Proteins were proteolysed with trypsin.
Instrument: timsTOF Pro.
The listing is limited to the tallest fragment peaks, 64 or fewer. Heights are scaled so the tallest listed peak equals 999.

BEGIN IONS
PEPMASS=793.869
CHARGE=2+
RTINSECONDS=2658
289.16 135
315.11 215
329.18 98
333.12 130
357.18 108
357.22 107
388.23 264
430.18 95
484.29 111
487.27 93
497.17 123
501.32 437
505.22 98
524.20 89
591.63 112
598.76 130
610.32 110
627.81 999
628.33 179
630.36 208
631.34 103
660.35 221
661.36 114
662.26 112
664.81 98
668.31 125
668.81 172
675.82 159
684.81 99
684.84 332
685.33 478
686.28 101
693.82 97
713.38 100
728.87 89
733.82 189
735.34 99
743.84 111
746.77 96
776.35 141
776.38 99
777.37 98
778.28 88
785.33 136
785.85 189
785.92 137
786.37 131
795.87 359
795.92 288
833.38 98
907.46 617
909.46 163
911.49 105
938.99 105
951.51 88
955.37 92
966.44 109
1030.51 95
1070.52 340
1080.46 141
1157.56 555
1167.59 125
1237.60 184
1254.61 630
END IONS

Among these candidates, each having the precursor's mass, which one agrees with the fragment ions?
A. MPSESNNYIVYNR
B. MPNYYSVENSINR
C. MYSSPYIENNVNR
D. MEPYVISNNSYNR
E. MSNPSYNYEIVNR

Option E: MSNPSYNYEIVNR.

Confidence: very strong, 99%
Fragment matches: 289.16 is y2, 315.11 is b3-H2O, 333.12 is b3, 388.23 is y3, 430.18 is b4, 484.29 is y4-NH3, 501.32 is y4, 627.81 is y10²⁺, 630.36 is y5, 662.26 is b6-H2O, 675.82 is y11-H2O²⁺, 684.84 is y11²⁺, 685.33 is y11²⁺ iso1, 776.38 is y6-NH3, 907.46 is y7, 1070.52 is y8, 1157.56 is y9, 1237.60 is y10-NH3, 1254.61 is y10